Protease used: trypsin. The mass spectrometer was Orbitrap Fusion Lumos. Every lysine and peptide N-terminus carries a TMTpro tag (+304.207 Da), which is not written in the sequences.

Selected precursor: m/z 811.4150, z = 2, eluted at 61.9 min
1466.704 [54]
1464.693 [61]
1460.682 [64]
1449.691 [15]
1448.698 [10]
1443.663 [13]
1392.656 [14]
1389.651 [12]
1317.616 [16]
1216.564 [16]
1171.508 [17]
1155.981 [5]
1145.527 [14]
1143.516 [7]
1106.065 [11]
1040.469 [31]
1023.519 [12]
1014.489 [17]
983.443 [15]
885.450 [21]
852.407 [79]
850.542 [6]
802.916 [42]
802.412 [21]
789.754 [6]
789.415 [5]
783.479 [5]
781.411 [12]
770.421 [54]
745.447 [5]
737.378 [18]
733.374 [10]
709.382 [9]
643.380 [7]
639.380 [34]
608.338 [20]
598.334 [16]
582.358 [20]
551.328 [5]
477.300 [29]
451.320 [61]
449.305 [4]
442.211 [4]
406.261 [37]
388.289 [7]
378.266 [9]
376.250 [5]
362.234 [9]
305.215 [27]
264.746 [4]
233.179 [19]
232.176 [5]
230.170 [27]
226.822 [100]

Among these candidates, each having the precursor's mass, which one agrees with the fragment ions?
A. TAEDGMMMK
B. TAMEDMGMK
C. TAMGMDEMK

B (TAMEDMGMK). Totals of matched b and y ions: 8 for A, 16 for B and 10 for C.

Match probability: 0.99
Peak identities: 852.407 -> b5, 451.320 -> y1, 770.421 -> y4, 406.261 -> b1, 639.380 -> y3, 1040.469 -> b7, 477.300 -> b2, 305.215 -> intact tag, 802.412 -> prec-H2O²⁺, 885.450 -> y5, 608.338 -> b3, 582.358 -> y2, 737.378 -> b4, 1171.508 -> b8, 1014.489 -> y6, 1216.564 -> y8, 983.443 -> b6, 1145.527 -> y7, 378.266 -> a1, 709.382 -> a4, 1143.516 -> a8, 449.305 -> a2